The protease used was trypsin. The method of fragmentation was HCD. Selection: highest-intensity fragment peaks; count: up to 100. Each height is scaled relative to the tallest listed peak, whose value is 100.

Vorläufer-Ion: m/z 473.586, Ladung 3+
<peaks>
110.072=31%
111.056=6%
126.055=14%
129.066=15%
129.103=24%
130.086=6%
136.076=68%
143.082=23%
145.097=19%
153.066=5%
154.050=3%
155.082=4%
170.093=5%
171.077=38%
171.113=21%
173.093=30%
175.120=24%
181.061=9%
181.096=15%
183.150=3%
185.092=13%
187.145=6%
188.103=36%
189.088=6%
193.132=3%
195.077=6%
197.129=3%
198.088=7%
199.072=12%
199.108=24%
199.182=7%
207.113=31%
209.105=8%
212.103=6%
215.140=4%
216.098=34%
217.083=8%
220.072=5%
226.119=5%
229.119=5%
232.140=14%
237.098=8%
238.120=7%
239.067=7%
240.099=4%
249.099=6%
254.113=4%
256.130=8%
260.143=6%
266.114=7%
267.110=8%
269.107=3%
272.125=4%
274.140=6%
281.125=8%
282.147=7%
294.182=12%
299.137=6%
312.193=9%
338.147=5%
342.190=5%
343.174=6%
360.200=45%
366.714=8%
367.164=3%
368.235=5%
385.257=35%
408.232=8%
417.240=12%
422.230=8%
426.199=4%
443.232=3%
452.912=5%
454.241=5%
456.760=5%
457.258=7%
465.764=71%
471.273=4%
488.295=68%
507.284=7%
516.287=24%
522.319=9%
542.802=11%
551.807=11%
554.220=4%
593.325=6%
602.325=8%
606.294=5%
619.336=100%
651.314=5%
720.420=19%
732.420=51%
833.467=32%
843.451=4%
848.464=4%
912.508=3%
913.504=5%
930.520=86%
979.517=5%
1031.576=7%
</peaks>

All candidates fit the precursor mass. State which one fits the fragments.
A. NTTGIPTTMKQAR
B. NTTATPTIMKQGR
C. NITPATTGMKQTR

Best fit: B

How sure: 0.99
Peak identities:
mz,ion
145.097,int TA-CO
155.082,int TA-H2O
171.113,int TP-CO
173.093,int TA
175.120,y1
181.096,int TP-H2O
187.145,int TI-CO
188.103,a2
197.129,int TI-H2O
198.088,b2-H2O
199.072,b2-NH3
199.108,int TP
215.140,int TI
216.098,b2
232.140,y2
256.130,int TTA-H2O
260.143,int MK
274.140,int TTA
294.182,int PTI-H2O
299.137,b3-H2O
312.193,int PTI
342.190,y3-H2O
343.174,y3-NH3
360.200,y3
366.714,y6²⁺
408.232,y7-H2O²⁺
417.240,y7²⁺
443.232,int PTIM
456.760,y8-H2O²⁺
465.764,y8²⁺
471.273,y4-NH3
488.295,y4
507.284,y9-H2O²⁺
516.287,y9²⁺
542.802,y10-H2O²⁺
551.807,y10²⁺
593.325,y11-H2O²⁺
602.325,y11²⁺
619.336,y5
732.420,y6
833.467,y7
912.508,y8-H2O
930.520,y8
1031.576,y9